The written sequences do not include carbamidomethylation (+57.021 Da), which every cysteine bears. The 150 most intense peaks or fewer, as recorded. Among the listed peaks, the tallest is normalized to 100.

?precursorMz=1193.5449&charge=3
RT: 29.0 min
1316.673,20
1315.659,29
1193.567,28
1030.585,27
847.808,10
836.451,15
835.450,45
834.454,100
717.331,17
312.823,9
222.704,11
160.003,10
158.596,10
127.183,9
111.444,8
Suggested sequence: NFSRPDGLEDSEDSKEDENVPTAPDPPSQHLR (confidence 60%)
Observed mass: 3577.613 Da
Peak labels: y7 834.454, y12 1315.659, b6 717.331, y12 M+1 1316.673

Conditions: Derived from Homo sapiens. Conditions of this sample: material: nuclear extract; genotype: doxycycline-inducible 3xFlag-VCX3A; extract: anti-Flag immunoprecipitate. Enzyme: trypsin. MS/MS on Q Exactive HF, fragmentation by HCD.